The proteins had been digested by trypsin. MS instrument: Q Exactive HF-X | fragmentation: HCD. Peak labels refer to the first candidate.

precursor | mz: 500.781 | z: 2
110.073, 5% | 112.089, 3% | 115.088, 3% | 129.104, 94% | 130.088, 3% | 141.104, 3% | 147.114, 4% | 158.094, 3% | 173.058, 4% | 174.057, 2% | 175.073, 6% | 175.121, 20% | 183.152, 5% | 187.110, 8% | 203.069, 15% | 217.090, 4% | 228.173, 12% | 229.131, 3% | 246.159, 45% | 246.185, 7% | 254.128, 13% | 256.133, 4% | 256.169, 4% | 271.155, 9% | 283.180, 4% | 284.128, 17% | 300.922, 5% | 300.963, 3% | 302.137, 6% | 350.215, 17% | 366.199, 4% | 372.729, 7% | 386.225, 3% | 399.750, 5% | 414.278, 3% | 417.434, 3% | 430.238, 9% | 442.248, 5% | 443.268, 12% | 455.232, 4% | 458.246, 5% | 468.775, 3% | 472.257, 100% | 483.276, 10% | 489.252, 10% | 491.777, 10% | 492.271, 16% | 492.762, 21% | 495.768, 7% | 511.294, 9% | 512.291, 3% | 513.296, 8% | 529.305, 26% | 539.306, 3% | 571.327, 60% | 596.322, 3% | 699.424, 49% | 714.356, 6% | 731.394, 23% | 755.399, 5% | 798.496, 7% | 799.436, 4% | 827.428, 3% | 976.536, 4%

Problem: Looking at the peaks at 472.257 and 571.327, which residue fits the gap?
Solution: The step is 99.070; valine (V) has residue mass 99.068 and matches it.

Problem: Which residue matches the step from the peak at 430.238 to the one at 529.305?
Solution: With a residue mass of 99.068, valine (V) matches the gap of 99.067.

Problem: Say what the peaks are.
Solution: y4 (472.257), y5 (571.327), y6 (699.424), y2 (246.159), b5 (529.305), y1 (175.121), b3-H2O (284.128), y6++ (350.215), precursor-NH3++ (492.271), b2 (203.069), y8++ (443.268), int. VK (228.173), precursor-H2O++ (491.777), b5-H2O (511.294), b4 (430.238), int. SV (187.110), y7 (798.496), a2 (175.073), b3 (302.137), y7++ (399.750), b7 (755.399), y4-NH3 (455.232), y1-NH3 (158.094), int. SVKV (414.278), imm R-NH3 (112.089), y2-NH3 (229.131)

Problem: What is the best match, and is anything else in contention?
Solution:
#1 DSVKVPEAR: 0.99

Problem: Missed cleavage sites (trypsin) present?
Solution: n = 1; after K4.

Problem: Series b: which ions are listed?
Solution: b2, b3, b4, b5 and b7.

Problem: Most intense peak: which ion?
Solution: The identity of the m/z 472.257 peak is y4: the last 4 residues (PEAR), charge 1+.